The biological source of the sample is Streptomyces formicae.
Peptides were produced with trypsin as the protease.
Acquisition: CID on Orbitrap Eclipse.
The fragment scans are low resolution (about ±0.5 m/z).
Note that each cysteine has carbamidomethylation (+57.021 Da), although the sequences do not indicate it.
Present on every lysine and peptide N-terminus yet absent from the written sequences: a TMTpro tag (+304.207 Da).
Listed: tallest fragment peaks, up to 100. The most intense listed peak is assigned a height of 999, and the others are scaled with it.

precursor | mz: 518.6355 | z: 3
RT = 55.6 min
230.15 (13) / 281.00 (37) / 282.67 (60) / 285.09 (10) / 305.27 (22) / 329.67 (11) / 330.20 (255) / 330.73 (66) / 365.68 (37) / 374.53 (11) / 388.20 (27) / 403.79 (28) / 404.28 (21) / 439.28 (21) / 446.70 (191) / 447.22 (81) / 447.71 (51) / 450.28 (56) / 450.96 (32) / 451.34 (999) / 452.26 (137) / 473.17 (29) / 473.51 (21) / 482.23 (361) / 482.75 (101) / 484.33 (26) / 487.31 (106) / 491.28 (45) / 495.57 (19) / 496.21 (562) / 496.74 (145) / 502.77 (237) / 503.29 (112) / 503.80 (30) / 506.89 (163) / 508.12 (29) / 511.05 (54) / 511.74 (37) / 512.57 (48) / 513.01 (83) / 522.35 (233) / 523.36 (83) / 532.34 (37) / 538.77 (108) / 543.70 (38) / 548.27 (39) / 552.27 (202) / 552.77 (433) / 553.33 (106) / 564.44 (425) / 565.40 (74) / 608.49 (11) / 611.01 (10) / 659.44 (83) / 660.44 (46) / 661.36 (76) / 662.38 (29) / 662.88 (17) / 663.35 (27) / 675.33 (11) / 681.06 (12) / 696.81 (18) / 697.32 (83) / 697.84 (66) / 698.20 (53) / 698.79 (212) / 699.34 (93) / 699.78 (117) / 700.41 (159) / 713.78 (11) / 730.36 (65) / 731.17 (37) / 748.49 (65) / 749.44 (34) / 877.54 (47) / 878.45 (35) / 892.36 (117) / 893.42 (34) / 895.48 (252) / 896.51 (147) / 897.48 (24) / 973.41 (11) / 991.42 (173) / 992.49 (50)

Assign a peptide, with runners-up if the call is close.
1) GEGISFHAK 99%

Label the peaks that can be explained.
451.34 [y1], 522.35 [y2], 659.44 [y3], 403.79 [y4^2], 447.22 [y5^2], 532.34 [y7^2], 491.28 [b2], 548.27 [b3], 661.36 [b4], 748.49 [b5], 895.48 [b6], 552.77 [b8^2], 330.20 [y3^2 or y6-18^3], 513.01 [precursor-18^3], 452.26 [y1 13C], 523.36 [y2 13C], 660.44 [y3 13C], 662.38 [b4 13C], 749.44 [b5 13C], 896.51 [b6 13C]

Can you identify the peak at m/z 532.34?
The ion y7^2 accounts for m/z 532.34: the last 7 residues (GISFHAK), charge 2+.

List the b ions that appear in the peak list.
b2, b3, b4, b5, b6 and b8.